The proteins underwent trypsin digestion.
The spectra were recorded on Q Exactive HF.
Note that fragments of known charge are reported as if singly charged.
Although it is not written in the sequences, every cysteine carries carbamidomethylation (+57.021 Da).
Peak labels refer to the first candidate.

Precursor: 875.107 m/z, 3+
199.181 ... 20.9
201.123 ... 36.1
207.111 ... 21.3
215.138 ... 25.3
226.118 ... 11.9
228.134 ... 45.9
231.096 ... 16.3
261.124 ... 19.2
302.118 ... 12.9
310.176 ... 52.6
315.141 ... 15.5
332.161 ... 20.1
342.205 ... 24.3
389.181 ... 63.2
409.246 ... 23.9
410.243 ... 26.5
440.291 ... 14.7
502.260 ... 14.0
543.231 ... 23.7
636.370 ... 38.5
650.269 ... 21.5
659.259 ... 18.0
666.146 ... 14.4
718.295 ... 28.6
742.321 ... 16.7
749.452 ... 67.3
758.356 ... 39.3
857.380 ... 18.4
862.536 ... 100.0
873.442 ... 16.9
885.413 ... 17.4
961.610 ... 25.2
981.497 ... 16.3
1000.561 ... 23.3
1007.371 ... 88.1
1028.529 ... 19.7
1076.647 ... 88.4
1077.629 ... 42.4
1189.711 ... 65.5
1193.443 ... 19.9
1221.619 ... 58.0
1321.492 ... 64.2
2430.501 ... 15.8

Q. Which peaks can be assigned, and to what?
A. {"y2": 310.176, "y3": 409.246, "y5": 636.370, "y6": 749.452, "y7": 862.536, "y8": 961.610, "y9": 1076.647, "y10": 1189.711, "b2": 231.096, "b9": 1007.371, "b10": 1193.443, "b11": 1321.492, "internal-LN": 228.134}

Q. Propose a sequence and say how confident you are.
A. TEGTCQNTDWQILDVILNIVYK (confidence 0.99)

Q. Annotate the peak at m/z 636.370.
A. m/z 636.370 corresponds to y5, i.e. the last 5 residues (NIVYK), charge 1+.

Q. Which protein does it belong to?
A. Alpha-2-macroglobulin-like protein 1 isoform X1 (a2m2b, A0A8N7T6S1), residues 1359 to 1380.

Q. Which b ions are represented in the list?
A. b2, b9, b10 and b11.

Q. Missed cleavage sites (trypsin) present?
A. There are none.